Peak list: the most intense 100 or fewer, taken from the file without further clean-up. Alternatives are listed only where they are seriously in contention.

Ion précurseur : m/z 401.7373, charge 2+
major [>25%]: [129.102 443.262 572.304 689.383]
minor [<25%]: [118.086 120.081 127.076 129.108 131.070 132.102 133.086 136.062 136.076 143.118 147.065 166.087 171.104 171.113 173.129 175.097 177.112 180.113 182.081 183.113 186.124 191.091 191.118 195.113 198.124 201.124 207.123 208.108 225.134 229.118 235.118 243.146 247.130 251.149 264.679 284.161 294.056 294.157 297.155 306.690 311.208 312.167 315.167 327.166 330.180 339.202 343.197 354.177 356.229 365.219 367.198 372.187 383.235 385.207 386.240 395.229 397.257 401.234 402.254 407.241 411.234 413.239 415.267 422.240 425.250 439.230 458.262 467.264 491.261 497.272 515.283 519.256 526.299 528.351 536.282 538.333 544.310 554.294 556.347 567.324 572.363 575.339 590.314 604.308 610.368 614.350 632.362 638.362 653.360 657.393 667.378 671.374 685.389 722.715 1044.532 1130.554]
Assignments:
y1 118.086
y2 247.130
y5 575.339
y6 632.362
y7 689.383
b2 171.113
b4 356.229
b5 443.262
b6 556.347
b7 685.389
b7 2+ 343.197
y2-H2O 229.118
y6-H2O 614.350
y7-H2O 671.374
b4-NH3 339.202
b5-H2O 425.250
b6-H2O 538.333
b7-H2O 667.378
a2 143.118
a5 415.267
a6 528.351
a7 657.393
internal SL-CO 173.129
internal SL-H2O 183.113
internal GK 186.124
internal SL 201.124
internal GGK 243.146
internal GGKS 330.180
internal GKSL 386.240
internal KSLE 458.262
Call: IGGKSLEV, probability 99%
Modified residues: none; Chemical formula: C35H63N9O12; Precursor mass error: +0.5 ppm; Bonds covered: 7 of 7; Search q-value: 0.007; Protein's organism: Homo sapiens

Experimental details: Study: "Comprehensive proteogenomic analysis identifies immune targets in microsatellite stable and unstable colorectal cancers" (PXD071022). Derived from Homo sapiens. Conditions of this sample: material: primary tumor tissue (colon); clinical group: gastrointestinal stromal tumor; extract: HLA class I peptides (W6/32 immunoprecipitation). Enzyme field: none; sample not digested. Analysis was carried out on Orbitrap Ascend.